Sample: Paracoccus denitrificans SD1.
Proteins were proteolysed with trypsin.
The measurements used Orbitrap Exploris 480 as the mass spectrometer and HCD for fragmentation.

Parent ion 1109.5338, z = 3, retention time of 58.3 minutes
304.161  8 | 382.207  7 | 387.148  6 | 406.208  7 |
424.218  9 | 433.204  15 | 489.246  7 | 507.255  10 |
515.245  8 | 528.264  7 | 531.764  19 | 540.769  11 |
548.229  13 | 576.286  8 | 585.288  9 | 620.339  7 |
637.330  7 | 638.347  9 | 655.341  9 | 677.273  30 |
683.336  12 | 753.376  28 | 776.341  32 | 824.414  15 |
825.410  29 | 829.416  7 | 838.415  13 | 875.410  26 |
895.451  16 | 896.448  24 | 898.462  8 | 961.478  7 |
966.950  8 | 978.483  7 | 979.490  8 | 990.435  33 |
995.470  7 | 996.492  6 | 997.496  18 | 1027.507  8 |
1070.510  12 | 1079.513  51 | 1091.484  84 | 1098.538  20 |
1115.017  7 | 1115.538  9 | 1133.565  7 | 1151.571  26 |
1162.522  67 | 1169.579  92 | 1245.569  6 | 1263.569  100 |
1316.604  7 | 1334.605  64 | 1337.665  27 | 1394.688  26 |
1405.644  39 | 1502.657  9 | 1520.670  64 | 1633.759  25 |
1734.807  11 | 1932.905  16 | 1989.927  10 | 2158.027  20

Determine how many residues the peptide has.
Length: 34 residues.

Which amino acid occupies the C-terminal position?
It is arginine (R).

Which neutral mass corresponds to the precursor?
3325.580 Da, which is the difference m/z − 1.00728 multiplied by 3.

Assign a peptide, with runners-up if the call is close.
AAEDKPAAAATTAPAGPTTLDAATATDVVEDEER, probability 99%

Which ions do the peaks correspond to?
{"y2": 304.161, "int(PAAAA)": 382.207, "b4": 387.148, "int(PAGPT)": 424.218, "y3": 433.204, "b5": 515.245, "int(PTTLD)": 528.264, "b12-H2O++": 540.769, "y4": 548.229, "b13-H2O++": 576.286, "b13++": 585.288, "a7": 655.341, "y5": 677.273, "b7": 683.336, "y6": 776.341, "b9": 825.410, "b19-H2O++": 838.415, "y7": 875.410, "b20-NH3++": 895.451, "b10": 896.448, "b21++": 961.478, "y18++": 966.950, "b11-H2O": 979.490, "y8": 990.435, "y19++": 995.470, "b11": 997.496, "y21-H2O++": 1070.510, "y21++": 1079.513, "y9": 1091.484, "b12": 1098.538, "y22++": 1115.017, "b13-H2O": 1151.571, "y10": 1162.522, "b13": 1169.579, "y11-H2O": 1245.569, "y11": 1263.569, "y12-H2O": 1316.604, "y12": 1334.605, "b15": 1337.665, "b16": 1394.688, "y13": 1405.644, "y14-H2O": 1502.657, "y14": 1520.670, "y15": 1633.759, "y16": 1734.807, "y18": 1932.905, "y19": 1989.927, "y21": 2158.027}